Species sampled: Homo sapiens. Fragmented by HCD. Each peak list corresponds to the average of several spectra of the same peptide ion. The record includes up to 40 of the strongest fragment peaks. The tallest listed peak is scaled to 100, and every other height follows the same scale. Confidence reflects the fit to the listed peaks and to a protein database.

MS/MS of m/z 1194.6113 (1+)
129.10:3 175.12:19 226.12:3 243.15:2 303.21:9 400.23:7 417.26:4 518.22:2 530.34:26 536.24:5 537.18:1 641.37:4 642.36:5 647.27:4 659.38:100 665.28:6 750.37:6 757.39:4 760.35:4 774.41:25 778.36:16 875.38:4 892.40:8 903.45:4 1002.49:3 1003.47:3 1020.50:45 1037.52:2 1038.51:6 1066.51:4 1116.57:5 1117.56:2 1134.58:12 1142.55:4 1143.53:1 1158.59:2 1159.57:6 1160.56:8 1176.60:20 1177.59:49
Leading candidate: KYEDEINKR - 99%
Elemental formula: C51H83N15O18 | Calculated monoisotopic mass: 1193.6041 Da | Residues whose order the peaks leave open: none
Matched peaks:
y1	175.12
y2	303.21
y3	417.26
y4	530.34
y5	659.38
y6	774.41
y7	903.45
y8	1066.51
b4	536.24
b5	665.28
b6	778.36
b7	892.40
b8	1020.50
y5-H2O	641.37
y5-NH3	642.36
y6-NH3	757.39
b4-H2O	518.22
b5-H2O	647.27
b6-H2O	760.35
b7-NH3	875.38
b8-H2O	1002.49
b8-NH3	1003.47
a6	750.37
precursor-H2O	1176.60
precursor-NH3	1177.59
int(NK)	243.15
int(YEDE)	537.18